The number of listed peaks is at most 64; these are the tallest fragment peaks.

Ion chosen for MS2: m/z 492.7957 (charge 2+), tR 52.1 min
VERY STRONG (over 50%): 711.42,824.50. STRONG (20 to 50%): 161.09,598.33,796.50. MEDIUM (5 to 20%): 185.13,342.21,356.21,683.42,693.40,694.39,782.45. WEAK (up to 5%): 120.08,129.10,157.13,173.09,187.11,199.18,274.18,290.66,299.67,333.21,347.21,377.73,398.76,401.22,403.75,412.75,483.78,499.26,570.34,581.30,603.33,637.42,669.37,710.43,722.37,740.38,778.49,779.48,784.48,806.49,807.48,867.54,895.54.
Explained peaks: 161.09 -> y2 +AA; 274.18 -> y3 +I; 499.26 -> b4; 598.33 -> b5 +V; 299.67 -> b5^2; 711.42 -> b6 +I; 356.21 -> b6^2; 824.50 -> b7 +I; 412.75 -> b7^2; 895.54 -> b8 +A; 581.30 -> b5-NH3; 290.66 -> b5-H2O^2; 693.40 -> b6-H2O; 694.39 -> b6-NH3; 347.21 -> b6-H2O^2; 806.49 -> b7-H2O; 807.48 -> b7-NH3; 403.75 -> b7-H2O^2; 570.34 -> a5; 683.42 -> a6; 796.50 -> a7; 867.54 -> a8; 157.13 -> int. IA-CO; 185.13 -> int. IA
Sequence: QVRDVIIAA
Est. probability: 99%
Mods: none
Formula: C43H77N13O13
Protein's organism: Homo sapiens
Observed mass: 983.577 Da

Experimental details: Sample: Homo sapiens. Sample conditions: extract: HLA-I bound peptides (immunoprecipitation). Peptides analyzed as is, no protease digest. Measured on Orbitrap Fusion Lumos (HCD).